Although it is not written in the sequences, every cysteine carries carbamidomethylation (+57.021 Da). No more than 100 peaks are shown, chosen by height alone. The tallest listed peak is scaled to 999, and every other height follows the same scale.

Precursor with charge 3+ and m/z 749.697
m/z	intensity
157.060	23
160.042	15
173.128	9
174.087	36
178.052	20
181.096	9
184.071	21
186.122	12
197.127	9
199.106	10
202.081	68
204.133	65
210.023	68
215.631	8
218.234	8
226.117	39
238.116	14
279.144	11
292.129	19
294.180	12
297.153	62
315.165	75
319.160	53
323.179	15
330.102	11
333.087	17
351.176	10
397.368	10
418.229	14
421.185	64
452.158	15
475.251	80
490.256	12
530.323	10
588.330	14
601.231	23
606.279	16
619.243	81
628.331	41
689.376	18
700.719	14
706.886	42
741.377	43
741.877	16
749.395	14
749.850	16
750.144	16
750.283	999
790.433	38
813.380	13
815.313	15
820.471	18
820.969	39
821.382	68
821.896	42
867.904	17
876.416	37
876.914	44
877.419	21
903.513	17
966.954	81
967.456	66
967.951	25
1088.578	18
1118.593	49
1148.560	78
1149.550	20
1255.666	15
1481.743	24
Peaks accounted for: y2 +GK (204.133), y3 +D (319.160), y4 +V (418.229), y5 +G (475.251), y6 +L (588.330), y7 +T (689.376), y8 +T (790.433), y9 +L (903.513), y11 +SQ (1118.593), y12 +H (1255.666), y12(2+) (628.331), y14 +PE (1481.743), y14(2+) (741.377), y15(2+) +C (821.382), y17(2+) +YQ (966.954), b2 +NS (202.081), b3 +I (315.165), b5 +YQ (606.279), y2-18 (186.122), y16-18(2+) (876.416), y16-17(2+) (876.914), b2-18 (184.071), b3-18 (297.153), a2 (174.087), internal YQ (292.129), internal YQC (452.158), y14(2+) iso1 (741.877), y16-17(2+) iso1 (877.419), y17(2+) iso1 (967.456), y17(2+) iso2 (967.951)
Peptide matches:
1. NSIYQCPEHSQLTTLGVDGK	firm
Elemental formula: C95H151N27O34S
Calculated monoisotopic mass: 2246.0637 Da
Matched intensity: 38%
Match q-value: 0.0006
Protein: Apolipoprotein M (APOM, O95445)
Residues: 18-37
Taxon: Homo sapiens
Observed mass: 2246.069 Da
Cleavage: one end was not made by the enzyme

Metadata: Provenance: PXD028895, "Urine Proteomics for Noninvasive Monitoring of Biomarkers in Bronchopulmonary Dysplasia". The material is from Homo sapiens. Recorded for this sample: material: urine; time: within 72 hours of birth; extract: MStern Blotting tryptic digest. Proteolytic enzyme: trypsin. MS instrument: Q Exactive | fragmentation: HCD.